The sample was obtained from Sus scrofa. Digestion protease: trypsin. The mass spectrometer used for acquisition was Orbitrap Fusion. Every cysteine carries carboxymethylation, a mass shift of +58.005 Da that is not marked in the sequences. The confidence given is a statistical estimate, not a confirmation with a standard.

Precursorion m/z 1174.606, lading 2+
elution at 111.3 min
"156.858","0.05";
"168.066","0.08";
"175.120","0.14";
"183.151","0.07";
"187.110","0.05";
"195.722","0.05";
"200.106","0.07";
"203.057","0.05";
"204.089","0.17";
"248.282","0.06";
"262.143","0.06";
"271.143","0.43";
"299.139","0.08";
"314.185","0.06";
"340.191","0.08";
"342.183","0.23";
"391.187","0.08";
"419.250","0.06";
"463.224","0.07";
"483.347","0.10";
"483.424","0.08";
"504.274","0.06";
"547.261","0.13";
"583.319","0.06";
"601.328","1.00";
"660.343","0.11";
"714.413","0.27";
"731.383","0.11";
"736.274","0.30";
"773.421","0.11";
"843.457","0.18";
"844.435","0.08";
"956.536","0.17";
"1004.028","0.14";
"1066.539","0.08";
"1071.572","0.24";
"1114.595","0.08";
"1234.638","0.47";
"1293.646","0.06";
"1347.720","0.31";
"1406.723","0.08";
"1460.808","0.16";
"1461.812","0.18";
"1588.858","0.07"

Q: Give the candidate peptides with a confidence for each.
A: AAQAPSSFQLLYDLELPIEDK
Est. probability: 99%

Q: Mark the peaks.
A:
200.11  internal AQ
262.14  y2
271.14  b3
314.19  a4
340.19  internal ELP
342.18  b4
391.19  y3
504.27  y4
547.26  internal PSSFQ
583.32  y5-H2O
601.33  y5
660.34  internal PSSFQL
714.41  y6
843.46  y7
956.54  y8
1004.03  y17^2+
1071.57  y9
1114.60  b11
1234.64  y10
1347.72  y11
1460.81  y12
1461.81  y12 M+1
1588.86  y13

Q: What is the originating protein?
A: C-1-tetrahydrofolate synthase, cytoplasmic (MTHFD1, A0A8D0SJK3), residues 852 to 872; number of other genes with the same peptide: 7.

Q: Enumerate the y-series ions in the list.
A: y2, y3, y4, y5, y6, y7, y8, y9, y10, y11, y12, y13 and y17.

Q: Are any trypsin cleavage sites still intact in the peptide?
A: No site was missed.